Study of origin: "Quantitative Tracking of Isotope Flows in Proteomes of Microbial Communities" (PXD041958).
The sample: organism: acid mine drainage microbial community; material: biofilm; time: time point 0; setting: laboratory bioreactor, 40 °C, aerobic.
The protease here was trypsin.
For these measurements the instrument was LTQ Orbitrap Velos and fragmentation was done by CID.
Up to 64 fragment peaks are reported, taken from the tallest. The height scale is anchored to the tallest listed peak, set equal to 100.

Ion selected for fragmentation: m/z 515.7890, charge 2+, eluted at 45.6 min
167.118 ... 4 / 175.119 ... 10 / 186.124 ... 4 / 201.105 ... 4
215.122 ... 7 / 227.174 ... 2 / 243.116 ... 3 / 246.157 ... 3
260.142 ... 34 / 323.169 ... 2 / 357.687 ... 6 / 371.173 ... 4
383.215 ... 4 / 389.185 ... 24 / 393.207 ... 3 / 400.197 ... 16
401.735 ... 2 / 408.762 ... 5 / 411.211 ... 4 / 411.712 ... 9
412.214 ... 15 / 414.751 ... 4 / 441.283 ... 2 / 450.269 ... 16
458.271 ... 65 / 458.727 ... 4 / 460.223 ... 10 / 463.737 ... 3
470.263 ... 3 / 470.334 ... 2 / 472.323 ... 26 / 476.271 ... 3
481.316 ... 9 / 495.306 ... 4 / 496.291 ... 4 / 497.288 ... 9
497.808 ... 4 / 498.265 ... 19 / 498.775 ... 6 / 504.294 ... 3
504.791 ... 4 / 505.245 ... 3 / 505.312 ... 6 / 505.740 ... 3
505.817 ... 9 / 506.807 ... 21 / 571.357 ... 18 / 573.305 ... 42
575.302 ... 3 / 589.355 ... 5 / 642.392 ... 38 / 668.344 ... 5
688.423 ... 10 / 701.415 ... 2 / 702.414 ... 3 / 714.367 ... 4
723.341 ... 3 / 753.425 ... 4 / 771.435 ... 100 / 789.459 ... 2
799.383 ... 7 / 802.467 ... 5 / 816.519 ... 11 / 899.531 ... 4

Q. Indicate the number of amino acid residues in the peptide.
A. 9 residues long.

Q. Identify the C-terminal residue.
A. Arginine [R].

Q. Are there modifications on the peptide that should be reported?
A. No, none.

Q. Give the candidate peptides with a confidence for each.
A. MKEALPSVR
How sure: very strong, 99%

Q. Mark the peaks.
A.
* 175.119 = y1
* 458.271 = y4
* 571.357 = y5
* 642.392 = y6
* 771.435 = y7
* 899.531 = y8
* 450.269 = y8++
* 260.142 = b2
* 389.185 = b3
* 460.223 = b4
* 573.305 = b5
* 753.425 = y7-H2O
* 243.116 = b2-NH3
* 371.173 = b3-H2O

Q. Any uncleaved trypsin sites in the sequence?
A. The sequence shows 1: after K2.

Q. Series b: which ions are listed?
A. b2, b3, b4 and b5.

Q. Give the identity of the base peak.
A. The peak at m/z 771.435 is assigned to y7, which represents the last 7 residues (EALPSVR), charge 1+.

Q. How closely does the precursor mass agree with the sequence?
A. Using the theoretical m/z of 515.7893, one obtains an error of -0.6 ppm.